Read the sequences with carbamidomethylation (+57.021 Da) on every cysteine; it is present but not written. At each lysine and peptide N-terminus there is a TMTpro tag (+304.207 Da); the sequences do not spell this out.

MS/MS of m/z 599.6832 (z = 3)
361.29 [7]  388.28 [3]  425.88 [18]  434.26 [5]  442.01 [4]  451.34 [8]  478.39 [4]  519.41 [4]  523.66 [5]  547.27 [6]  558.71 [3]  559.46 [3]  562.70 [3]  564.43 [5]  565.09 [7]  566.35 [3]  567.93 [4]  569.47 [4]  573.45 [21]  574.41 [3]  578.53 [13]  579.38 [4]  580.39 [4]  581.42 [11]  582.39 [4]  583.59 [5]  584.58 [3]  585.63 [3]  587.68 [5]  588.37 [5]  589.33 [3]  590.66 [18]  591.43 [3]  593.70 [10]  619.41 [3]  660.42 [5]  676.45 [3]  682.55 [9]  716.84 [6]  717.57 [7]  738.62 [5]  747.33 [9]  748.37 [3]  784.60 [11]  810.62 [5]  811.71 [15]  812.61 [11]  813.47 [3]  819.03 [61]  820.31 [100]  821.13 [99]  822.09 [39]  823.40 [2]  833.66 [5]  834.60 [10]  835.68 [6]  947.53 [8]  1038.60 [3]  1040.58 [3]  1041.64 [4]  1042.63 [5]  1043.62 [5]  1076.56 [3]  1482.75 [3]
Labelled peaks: 361.29 y3++ | 425.88 y4++ | 569.47 y7++ | 682.55 y9++ | 434.26 b1 | 547.27 b2 | 660.42 b3 | 747.33 b4 | 947.53 b6 | 1076.56 b7 | 811.71 b9++ | 519.41 a2 | 593.70 precursor-H2O+++ | 748.37 b4 13C
Proposed peptide: ELLSAEENKR
Conf.: very likely, 90%
Formula: C65[13C]14H135N17[15N]4O25
Explained intensity: 16%
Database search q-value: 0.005
Protein: SAFB-like transcription modulator (SLTM, Q9NWH9)
Organism: Homo sapiens
Order taken from the database: A5-E6, N8-K9

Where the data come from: Origin (species): Homo sapiens. Sample details: strain: HEK293; material: streptavidin pulldown of cell lysate; extract: biotinylated proteins (BASU proximity labelling, streptavidin enrichment); mixed conditions: ZIKV sfRNA-BoxB or control RNA motif, Zika virus or mock infection. Proteins were cut into peptides with trypsin. MS2 spectra: CID, acquired on Q Exactive HF. Fragment masses are of low resolution, good to about 0.5 m/z.